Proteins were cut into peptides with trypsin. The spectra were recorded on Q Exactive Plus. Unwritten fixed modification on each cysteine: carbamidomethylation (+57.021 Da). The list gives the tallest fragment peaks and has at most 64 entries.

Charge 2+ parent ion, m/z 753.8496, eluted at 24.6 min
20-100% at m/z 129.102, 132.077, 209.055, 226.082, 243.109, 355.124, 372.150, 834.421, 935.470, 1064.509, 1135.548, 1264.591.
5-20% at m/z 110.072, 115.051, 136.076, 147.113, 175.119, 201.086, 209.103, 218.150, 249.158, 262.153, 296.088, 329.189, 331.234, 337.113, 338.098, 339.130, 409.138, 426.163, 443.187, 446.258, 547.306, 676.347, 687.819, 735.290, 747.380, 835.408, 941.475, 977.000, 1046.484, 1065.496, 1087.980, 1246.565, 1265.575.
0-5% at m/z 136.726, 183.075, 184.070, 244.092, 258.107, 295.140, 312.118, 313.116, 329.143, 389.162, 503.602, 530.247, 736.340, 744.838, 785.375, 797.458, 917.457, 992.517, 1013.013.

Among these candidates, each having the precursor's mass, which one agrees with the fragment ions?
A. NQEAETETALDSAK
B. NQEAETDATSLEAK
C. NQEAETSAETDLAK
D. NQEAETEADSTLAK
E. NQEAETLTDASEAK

The answer is C. Matching b and y ions: 10 for A, 11 for B, 15 for C, 11 for D and 10 for E.

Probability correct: 99%
Assigned peaks:
b2: 243.109
b2-NH3: 226.082
y9: 935.470
y11: 1135.548
b3: 372.150
y12: 1264.591
y8: 834.421
y10: 1064.509
b3-NH3: 355.124
y1-H2O: 129.102
y5: 547.306
y7: 747.380
b4: 443.187
y1: 147.113
y2: 218.150
y3: 331.234
b4-NH3: 426.163
y6: 676.347
y4: 446.258
internal EA: 201.086
y13-H2O(2+): 687.819
y10-H2O: 1046.484
y12-H2O: 1246.565
internal EA-H2O: 183.075
internal QE: 258.107
internal QEA: 329.143
parent-H2O(2+): 744.838
y9-H2O: 917.457